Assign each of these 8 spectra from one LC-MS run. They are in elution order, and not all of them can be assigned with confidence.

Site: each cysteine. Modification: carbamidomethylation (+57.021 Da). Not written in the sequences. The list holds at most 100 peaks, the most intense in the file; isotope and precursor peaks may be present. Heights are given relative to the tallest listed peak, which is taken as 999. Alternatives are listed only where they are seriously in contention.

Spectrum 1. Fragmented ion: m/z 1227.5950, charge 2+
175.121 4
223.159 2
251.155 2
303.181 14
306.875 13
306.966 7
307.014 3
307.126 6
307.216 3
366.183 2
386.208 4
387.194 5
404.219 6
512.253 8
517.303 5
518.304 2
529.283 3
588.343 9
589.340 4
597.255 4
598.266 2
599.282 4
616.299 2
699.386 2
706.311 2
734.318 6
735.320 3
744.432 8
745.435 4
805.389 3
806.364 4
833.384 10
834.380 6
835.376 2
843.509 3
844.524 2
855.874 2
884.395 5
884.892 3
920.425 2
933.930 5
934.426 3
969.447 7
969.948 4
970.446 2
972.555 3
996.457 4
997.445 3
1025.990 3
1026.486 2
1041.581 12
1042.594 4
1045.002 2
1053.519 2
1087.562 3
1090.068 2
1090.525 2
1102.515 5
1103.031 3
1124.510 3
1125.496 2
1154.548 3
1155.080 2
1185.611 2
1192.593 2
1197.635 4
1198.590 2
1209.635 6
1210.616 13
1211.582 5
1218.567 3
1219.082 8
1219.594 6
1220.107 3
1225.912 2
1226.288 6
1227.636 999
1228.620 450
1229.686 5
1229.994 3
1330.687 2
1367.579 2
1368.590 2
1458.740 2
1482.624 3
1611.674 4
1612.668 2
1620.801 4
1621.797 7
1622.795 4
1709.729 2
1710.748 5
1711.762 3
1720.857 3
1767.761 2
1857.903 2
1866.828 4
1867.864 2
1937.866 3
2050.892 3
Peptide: HIDCAHVYQNEN(deam)EVGVAIQEK 0.75 or HIDCAHVYQN(deam)ENEVGVAIQEK 0.15 or HIDCAHVYQ(deam)NENEVGVAIQEK 0.05
Fragment ions (top candidate):
| m/z | ion |
|---|---|
| 404.219 | y3 +QEK |
| 517.303 | y4 +I |
| 588.343 | y5 +A |
| 744.432 | y7 +GV |
| 843.509 | y8 +V |
| 972.555 | y9 +E |
| 1087.562 | y10 +N(deam) |
| 1330.687 | y12 +NE |
| 1458.740 | y13 +Q |
| 1621.797 | y14 +Y |
| 1720.857 | y15 +V |
| 1857.903 | y16 +H |
| 1045.002 | y18^2 +CA |
| 1102.515 | y19^2 +D |
| 251.155 | b2 +HI |
| 366.183 | b3 +D |
| 597.255 | b5 +CA |
| 734.318 | b6 +H |
| 833.384 | b7 +V |
| 996.457 | b8 +Y |
| 1124.510 | b9 +Q |
| 1367.579 | b11 +NE |
| 1482.624 | b12 +N(deam) |
| 1611.674 | b13 +E |
| 1710.748 | b14 +V |
| 855.874 | b14^2 |
| 1767.761 | b15 +G |
| 884.395 | b15^2 |
| 1866.828 | b16 +V |
| 933.930 | b16^2 |
| 1937.866 | b17 +A |
| 969.447 | b17^2 |
| 1025.990 | b18^2 +I |
| 1154.548 | b20^2 +QE |
| 386.208 | y3-18 |
| 387.194 | y3-17 |
| 1198.590 | y11-18 |
| 223.159 | a2 |
| 805.389 | a7 |
| 1218.567 | precursor-18^2 |
| 1219.082 | precursor-17^2 |
| 518.304 | y4+i |
| 735.320 | b6+i |
| 745.435 | y7+i |
| 884.892 | b15^2+i |
| 934.426 | b16^2+i |
| 969.948 | b17^2+i |
| 970.446 | b17^2+2i |
| 1026.486 | b18^2+i |
| 1219.594 | precursor-17^2+i |
| 1368.590 | b11+i |
| 1612.668 | b13+i |
| 1622.795 | y14+i |
| 1711.762 | b14+i |

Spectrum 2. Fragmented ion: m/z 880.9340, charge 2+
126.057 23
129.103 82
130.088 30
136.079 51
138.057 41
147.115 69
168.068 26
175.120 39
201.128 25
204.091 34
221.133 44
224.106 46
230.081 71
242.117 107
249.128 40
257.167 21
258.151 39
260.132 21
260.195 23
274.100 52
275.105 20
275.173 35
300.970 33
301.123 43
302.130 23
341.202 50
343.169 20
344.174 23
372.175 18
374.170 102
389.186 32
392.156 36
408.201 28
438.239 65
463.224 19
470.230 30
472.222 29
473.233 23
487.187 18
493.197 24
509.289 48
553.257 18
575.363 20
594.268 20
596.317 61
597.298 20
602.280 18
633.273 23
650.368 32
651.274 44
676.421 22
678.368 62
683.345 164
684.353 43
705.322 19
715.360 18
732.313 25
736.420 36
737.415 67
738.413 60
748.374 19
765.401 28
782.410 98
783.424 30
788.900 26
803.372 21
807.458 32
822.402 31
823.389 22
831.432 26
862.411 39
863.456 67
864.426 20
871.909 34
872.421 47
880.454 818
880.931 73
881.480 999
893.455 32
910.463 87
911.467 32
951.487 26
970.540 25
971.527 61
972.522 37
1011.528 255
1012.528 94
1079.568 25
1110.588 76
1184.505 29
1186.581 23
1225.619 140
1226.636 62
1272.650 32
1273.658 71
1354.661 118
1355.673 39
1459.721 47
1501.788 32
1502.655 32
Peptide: ASTFEDVTQVSSAYQK 0.99
PTMs: none
Bond coverage: 12 of 15
Fragment ions:
| m/z | ion |
|---|---|
| 147.115 | y1 +K |
| 275.173 | y2 +Q |
| 438.239 | y3 +Y |
| 596.317 | y5 +SA |
| 683.345 | y6 +S |
| 782.410 | y7 +V |
| 910.463 | y8 +Q |
| 1011.528 | y9 +T |
| 1110.588 | y10 +V |
| 1225.619 | y11 +D |
| 1354.661 | y12 +E |
| 260.132 | b3 +AST |
| 651.274 | b6 +FED |
| 129.103 | y1-18 |
| 130.088 | y1-17 |
| 258.151 | y2-17 |
| 893.455 | y8-17 |
| 242.117 | b3-18 |
| 389.186 | b4-18 |
| 871.909 | precursor-18^2 |
| 872.421 | precursor-17^2 |
| 880.931 | precursor^2 |
| 493.197 | int. TFED |
| 136.079 | imm(Y) |
| 684.353 | y6+i |
| 911.467 | y8+i |
| 1012.528 | y9+i |
| 1355.673 | y12+i |

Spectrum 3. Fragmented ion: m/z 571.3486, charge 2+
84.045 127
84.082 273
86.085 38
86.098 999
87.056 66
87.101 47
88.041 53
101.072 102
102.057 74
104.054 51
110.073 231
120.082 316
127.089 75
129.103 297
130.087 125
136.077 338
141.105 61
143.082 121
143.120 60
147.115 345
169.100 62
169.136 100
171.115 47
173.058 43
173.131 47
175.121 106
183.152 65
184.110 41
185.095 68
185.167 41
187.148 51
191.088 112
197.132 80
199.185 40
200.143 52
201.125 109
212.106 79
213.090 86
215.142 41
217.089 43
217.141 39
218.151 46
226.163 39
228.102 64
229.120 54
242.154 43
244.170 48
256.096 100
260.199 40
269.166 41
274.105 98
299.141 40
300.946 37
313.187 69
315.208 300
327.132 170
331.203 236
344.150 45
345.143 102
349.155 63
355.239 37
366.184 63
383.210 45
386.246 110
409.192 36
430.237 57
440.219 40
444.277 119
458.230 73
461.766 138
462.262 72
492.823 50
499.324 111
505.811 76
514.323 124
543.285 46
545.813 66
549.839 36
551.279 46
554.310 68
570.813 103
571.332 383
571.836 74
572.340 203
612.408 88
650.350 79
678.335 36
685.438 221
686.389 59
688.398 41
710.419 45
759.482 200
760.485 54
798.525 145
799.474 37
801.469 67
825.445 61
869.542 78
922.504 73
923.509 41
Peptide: NPK(carb)FILAPAK 0.90
PTMs: carbamylation on K3
Bond coverage: 9 of 9
Fragment ions:
| m/z | ion |
|---|---|
| 147.115 | y1 +K |
| 218.151 | y2 +A |
| 315.208 | y3 +P |
| 386.246 | y4 +A |
| 499.324 | y5 +L |
| 612.408 | y6 +I |
| 759.482 | y7 +F |
| 514.323 | y9^2 +PK(carb) |
| 212.106 | b2 +NP |
| 383.210 | b3 +K(carb) |
| 129.103 | y1-18 |
| 130.087 | y1-17 |
| 200.143 | y2-18 |
| 201.125 | y2-17 |
| 505.811 | y9-17^2 |
| 366.184 | b3-17 |
| 87.056 | a1 |
| 184.110 | a2 |
| 84.082 | imm(K-17) |
| 86.098 | imm(L/I) |
| 120.082 | imm(F) |
| 87.101 | imm(L/I)+i |
| 760.485 | y7+i |

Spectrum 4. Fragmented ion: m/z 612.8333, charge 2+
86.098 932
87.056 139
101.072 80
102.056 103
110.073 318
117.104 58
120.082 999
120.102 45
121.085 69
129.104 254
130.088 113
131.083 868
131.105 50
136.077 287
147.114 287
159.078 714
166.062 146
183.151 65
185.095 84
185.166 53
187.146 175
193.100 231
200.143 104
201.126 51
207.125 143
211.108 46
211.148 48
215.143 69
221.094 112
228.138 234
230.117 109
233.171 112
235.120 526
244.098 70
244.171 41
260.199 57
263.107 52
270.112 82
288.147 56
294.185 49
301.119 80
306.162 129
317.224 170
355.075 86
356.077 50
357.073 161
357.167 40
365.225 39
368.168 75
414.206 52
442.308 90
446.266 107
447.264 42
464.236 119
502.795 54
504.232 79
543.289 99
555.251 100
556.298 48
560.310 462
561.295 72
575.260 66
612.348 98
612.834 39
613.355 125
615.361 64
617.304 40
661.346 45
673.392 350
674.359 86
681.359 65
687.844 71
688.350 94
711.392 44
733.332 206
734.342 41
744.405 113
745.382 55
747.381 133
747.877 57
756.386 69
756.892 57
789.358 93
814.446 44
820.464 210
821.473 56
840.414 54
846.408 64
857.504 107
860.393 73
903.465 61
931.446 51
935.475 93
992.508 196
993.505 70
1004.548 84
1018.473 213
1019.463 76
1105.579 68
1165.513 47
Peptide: GYFLEHLAFK 0.90
PTMs: none
Bond coverage: 7 of 9
Fragment ions:
| m/z | ion |
|---|---|
| 147.114 | y1 +K |
| 294.185 | y2 +F |
| 365.225 | y3 +A |
| 615.361 | y5 +HL |
| 744.405 | y6 +E |
| 857.504 | y7 +L |
| 1004.548 | y8 +F |
| 502.795 | y8^2 |
| 221.094 | b2 +GY |
| 368.168 | b3 +F |
| 129.104 | y1-18 |
| 130.088 | y1-17 |
| 193.100 | a2 |
| 612.834 | precursor^2 |
| 86.098 | imm(L/I) |
| 102.056 | imm(E) |
| 110.073 | imm(H) |
| 120.082 | imm(F) |
| 136.077 | imm(Y) |
| 121.085 | imm(F)+i |

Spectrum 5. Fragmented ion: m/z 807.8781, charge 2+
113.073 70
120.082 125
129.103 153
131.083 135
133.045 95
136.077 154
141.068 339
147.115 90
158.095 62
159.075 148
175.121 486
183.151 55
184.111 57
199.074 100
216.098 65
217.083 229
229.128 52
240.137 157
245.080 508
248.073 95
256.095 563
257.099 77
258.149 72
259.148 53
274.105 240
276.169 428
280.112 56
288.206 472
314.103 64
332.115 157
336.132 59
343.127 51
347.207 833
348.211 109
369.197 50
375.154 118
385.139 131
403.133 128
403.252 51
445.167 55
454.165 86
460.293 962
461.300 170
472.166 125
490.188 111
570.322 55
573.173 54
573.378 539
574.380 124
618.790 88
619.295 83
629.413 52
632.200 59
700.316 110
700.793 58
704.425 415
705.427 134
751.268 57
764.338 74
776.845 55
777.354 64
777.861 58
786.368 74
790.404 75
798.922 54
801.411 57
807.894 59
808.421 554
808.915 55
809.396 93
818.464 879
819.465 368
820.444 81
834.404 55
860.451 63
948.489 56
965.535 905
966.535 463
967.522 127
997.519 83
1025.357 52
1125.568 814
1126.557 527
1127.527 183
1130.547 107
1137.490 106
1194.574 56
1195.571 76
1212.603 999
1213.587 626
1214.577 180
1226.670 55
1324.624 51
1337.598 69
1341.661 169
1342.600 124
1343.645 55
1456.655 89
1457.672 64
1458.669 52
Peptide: GTDESCFNMILATR 0.99
PTMs: only the fixed ones
Bond coverage: 12 of 13
Fragment ions:
| m/z | ion |
|---|---|
| 175.121 | y1 +R |
| 276.169 | y2 +T |
| 347.207 | y3 +A |
| 460.293 | y4 +L |
| 573.378 | y5 +I |
| 704.425 | y6 +M |
| 818.464 | y7 +N |
| 965.535 | y8 +F |
| 1125.568 | y9 +C |
| 1212.603 | y10 +S |
| 1341.661 | y11 +E |
| 1456.655 | y12 +D |
| 159.075 | b2 +GT |
| 274.105 | b3 +D |
| 490.188 | b5 +ES |
| 158.095 | y1-17 |
| 1194.574 | y10-18 |
| 1195.571 | y10-17 |
| 1324.624 | y11-17 |
| 141.068 | b2-18 |
| 256.095 | b3-18 |
| 385.139 | b4-18 |
| 472.166 | b5-18 |
| 632.200 | b6-18 |
| 1025.357 | b9-17 |
| 131.083 | a2 |
| 199.074 | int. TD-18 |
| 217.083 | int. TD |
| 245.080 | int. DE |
| 248.073 | int. SC |
| 314.103 | int. DES-18 |
| 332.115 | int. DES |
| 120.082 | imm(F) |
| 133.045 | imm(C(cam)) |
| 257.099 | b3-18+i |
| 348.211 | y3+i |
| 461.300 | y4+i |
| 574.380 | y5+i |
| 705.427 | y6+i |
| 819.465 | y7+i |
| 966.535 | y8+i |

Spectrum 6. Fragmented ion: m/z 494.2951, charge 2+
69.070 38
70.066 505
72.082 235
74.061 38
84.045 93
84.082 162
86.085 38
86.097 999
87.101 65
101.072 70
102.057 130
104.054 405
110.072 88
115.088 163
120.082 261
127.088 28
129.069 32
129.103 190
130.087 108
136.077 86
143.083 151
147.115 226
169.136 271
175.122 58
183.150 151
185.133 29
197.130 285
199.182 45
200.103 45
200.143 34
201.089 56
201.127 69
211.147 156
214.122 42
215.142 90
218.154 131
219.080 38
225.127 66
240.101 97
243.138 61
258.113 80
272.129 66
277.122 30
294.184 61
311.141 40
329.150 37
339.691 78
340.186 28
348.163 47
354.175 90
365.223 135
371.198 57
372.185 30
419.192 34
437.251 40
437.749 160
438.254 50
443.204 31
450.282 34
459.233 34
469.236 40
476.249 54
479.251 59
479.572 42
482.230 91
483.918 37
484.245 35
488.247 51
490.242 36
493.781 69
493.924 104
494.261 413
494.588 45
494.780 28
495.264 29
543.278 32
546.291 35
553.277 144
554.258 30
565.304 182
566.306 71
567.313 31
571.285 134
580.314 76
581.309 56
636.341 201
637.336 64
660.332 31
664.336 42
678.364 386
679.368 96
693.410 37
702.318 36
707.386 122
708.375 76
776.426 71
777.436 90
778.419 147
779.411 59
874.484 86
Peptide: IPVPMVGFK 0.99
PTMs: none
Bond coverage: 7 of 8
Fragment ions:
| m/z | ion |
|---|---|
| 147.115 | y1 +K |
| 294.184 | y2 +F |
| 450.282 | y4 +VG |
| 581.309 | y5 +M |
| 678.364 | y6 +P |
| 339.691 | y6^2 |
| 777.436 | y7 +V |
| 874.484 | y8 +P |
| 437.749 | y8^2 |
| 211.147 | b2 +IP |
| 129.103 | y1-18 |
| 130.087 | y1-17 |
| 183.150 | a2 |
| 169.136 | int. PV-28 |
| 197.130 | int. PV |
| 70.066 | imm(P) |
| 72.082 | imm(V) |
| 84.082 | imm(K-17) |
| 86.097 | imm(L/I) |
| 104.054 | imm(M) |
| 120.082 | imm(F) |
| 87.101 | imm(L/I)+i |
| 438.254 | y8^2+i |
| 679.368 | y6+i |

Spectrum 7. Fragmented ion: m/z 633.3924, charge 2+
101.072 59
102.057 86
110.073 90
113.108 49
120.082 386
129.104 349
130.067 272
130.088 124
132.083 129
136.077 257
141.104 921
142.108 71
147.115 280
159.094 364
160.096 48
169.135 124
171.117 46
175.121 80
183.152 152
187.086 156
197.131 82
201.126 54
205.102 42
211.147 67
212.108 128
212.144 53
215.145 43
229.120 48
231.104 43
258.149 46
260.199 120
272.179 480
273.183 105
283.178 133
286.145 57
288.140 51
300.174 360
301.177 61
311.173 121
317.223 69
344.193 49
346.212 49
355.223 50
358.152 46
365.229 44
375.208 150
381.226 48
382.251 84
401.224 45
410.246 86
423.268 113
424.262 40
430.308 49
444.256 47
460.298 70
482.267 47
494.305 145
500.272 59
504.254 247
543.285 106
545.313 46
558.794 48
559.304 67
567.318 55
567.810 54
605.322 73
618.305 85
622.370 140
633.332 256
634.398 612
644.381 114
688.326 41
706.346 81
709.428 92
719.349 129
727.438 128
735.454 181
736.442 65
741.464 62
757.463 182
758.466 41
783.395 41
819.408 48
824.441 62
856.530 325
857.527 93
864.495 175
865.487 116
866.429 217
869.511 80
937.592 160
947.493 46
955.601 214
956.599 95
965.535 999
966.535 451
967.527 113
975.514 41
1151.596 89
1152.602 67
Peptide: GGPVVVLVQLER 0.85 or none of these 0.15
PTMs: none
Bond coverage: 7 of 11
Fragment ions:
| m/z | ion |
|---|---|
| 175.121 | y1 +R |
| 545.313 | y4 +QLE |
| 644.381 | y5 +V |
| 757.463 | y6 +L |
| 856.530 | y7 +V |
| 955.601 | y8 +V |
| 212.108 | b3 +GGP |
| 311.173 | b4 +V |
| 410.246 | b5 +V |
| 937.592 | y8-18 |
| 283.178 | a4 |
| 382.251 | a5 |
| 101.072 | imm(Q) |
| 102.057 | imm(E) |
| 758.466 | y6+i |
| 857.527 | y7+i |
| 956.599 | y8+i |

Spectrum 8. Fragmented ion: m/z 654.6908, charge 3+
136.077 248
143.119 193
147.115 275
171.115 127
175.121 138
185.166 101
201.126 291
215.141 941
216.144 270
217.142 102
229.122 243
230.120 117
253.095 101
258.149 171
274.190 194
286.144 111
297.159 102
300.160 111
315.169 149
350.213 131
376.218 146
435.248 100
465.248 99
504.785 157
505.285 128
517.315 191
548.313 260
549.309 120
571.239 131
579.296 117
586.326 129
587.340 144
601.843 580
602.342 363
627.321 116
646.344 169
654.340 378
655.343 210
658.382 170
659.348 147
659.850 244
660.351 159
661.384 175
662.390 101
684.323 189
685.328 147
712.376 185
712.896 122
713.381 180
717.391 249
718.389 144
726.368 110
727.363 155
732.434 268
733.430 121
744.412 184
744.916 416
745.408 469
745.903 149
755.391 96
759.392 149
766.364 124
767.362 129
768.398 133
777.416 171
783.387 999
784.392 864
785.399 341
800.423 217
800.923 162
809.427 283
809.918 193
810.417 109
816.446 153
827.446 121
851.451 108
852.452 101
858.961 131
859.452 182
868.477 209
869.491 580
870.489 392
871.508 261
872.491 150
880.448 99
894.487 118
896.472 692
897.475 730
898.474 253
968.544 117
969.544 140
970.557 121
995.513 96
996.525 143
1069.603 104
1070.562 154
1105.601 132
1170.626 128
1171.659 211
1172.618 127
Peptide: unidentified

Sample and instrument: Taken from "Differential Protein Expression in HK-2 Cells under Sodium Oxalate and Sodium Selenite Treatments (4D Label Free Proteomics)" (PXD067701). Source species: Homo sapiens. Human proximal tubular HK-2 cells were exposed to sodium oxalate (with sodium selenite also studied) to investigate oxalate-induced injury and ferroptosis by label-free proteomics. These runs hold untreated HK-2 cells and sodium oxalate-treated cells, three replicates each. The sample: strain: HK-2; material: cells; treatment: sodium oxalate. Digestion: trypsin. Mass spectrometer: Q Exactive. Fragmentation method: HCD.